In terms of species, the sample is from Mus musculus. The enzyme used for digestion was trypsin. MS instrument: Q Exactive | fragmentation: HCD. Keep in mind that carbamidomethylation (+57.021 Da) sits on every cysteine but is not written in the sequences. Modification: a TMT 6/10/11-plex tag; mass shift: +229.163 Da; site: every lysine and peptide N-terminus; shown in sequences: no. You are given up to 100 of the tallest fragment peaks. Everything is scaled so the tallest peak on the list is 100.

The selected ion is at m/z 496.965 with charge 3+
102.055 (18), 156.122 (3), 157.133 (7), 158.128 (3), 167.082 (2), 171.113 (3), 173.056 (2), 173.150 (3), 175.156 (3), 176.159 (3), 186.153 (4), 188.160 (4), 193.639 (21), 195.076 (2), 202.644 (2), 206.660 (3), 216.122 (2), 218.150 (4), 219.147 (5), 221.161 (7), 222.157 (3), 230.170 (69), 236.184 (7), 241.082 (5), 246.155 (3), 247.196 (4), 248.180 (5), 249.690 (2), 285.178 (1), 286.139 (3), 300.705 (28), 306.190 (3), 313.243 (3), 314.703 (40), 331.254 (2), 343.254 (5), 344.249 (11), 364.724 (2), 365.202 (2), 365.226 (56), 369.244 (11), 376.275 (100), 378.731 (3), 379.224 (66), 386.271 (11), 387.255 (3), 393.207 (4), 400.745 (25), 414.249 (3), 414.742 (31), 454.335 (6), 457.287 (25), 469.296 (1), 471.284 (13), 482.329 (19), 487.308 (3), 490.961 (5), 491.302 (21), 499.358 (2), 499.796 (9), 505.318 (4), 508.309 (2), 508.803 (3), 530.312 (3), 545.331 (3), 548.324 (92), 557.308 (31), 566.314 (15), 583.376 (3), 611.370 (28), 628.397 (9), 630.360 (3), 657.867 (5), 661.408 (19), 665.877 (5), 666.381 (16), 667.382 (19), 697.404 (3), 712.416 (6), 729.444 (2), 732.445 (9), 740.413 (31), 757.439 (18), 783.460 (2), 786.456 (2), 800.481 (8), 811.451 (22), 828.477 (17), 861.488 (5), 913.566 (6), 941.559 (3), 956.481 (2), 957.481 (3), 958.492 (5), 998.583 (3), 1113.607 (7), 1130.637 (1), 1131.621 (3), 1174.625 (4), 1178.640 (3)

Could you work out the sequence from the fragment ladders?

The 3+ precursor at m/z 496.965 corresponds to a neutral mass of 1487.873 Da.

In the y series, reading runs from the C-terminus and begins at water plus a proton (19.018):
y1 376.275: +357.257 = K(+229.16)
y2 491.302: +115.027 = D
y3 548.324: +57.022 = G
y4 661.408: +113.084 = L/I
y5 732.445: +71.037 = A
y6 861.488: +129.043 = E
Beyond the last y ion, up to the whole peptide (MH+): 627.39 = an open gap

b ladder (N-terminus first), start = proton (1.007):
b1 386.271: +385.264 = R with the terminal +229.16
b2 499.358: +113.087 = L/I
b3 628.397: +129.039 = E
b4 757.439: +129.042 = E
b5 828.477: +71.038 = A
b6 941.559: +113.082 = L/I
b7 998.583: +57.024 = G
b8 1113.607: +115.024 = D
Gap between the last b ion and the whole peptide (MH+, less water): 357.26 = K(+229.16)

Spectrum assigned to RIEEALGDK (calc. 1487.871 Da). The steps do not tell L from I, so the letters chosen there are not shown by the ladders.

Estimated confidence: almost certain
Assignments: 376.275 [y1], 491.302 [y2], 246.155 [y2²⁺], 548.324 [y3], 661.408 [y4], 732.445 [y5], 861.488 [y6], 386.271 [b1], 193.639 [b1²⁺], 499.358 [b2], 628.397 [b3], 314.703 [b3²⁺], 757.439 [b4], 379.224 [b4²⁺], 828.477 [b5], 414.742 [b5²⁺], 941.559 [b6], 471.284 [b6²⁺], 998.583 [b7], 499.796 [b7²⁺], 1113.607 [b8], 557.308 [b8²⁺], 530.312 [y3-H2O], 482.329 [b2-NH3], 611.370 [b3-NH3], 306.190 [b3-NH3²⁺], 740.413 [b4-NH3], 811.451 [b5-NH3], 729.444 [a4], 800.481 [a5], 913.566 [a6], 490.961 [precursor-H2O³⁺], 171.113 [internal LG], 173.056 [internal GD], 286.139 [internal LGD], 102.055 [imm E], 230.170 [tag ion]